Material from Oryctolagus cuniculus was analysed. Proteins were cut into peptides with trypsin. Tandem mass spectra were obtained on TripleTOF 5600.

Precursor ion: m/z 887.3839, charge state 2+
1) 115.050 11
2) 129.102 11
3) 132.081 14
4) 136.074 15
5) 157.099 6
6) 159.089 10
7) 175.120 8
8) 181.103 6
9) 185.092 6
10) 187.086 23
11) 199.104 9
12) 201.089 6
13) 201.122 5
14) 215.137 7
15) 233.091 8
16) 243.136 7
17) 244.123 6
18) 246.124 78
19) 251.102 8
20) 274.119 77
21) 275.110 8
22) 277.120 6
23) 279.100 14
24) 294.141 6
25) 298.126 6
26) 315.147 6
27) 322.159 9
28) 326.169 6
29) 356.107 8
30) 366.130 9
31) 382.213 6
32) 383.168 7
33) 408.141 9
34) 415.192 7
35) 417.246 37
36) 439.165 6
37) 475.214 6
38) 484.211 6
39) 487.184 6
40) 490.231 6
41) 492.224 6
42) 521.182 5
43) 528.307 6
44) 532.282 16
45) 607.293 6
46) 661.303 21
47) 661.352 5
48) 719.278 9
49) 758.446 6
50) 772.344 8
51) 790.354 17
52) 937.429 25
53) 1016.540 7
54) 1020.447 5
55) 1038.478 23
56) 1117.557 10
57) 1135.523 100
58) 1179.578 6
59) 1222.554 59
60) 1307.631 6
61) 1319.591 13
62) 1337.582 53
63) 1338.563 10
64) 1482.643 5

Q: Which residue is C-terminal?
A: Arginine (R).

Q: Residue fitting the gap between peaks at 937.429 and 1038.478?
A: The separation is 101.049, consistent with threonine (T) at residue mass 101.048.

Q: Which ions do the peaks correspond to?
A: {"175.120": "y1+", "417.246": "y3+", "532.282": "y4+", "661.303": "y5+", "790.354": "y6+", "937.429": "y7+", "1038.478": "y8+", "1135.523": "y9+", "1222.554": "y10+", "1337.582": "y11+", "274.119": "b2+", "772.344": "y6-H2O+", "1020.447": "y8-H2O+", "1319.591": "y11-H2O+", "1482.643": "y12-H2O+", "246.124": "a2+", "157.099": "internal-SP-CO", "185.092": "internal-SP", "215.137": "internal-LE-CO", "243.136": "internal-LE", "277.120": "internal-FE", "366.130": "internal-YDS", "136.074": "imm Y", "159.089": "imm W"}

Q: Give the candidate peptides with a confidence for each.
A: SWYDSPTFEEDLER - secure, 99%

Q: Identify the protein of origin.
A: Angiotensin-converting enzyme (ACE, P12822), residues 234 to 247.

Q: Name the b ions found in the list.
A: b2.

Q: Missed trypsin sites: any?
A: Missed cleavages: none.

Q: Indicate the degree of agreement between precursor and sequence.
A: The calculated value is m/z 887.3838, and the resulting error is +0.2 ppm.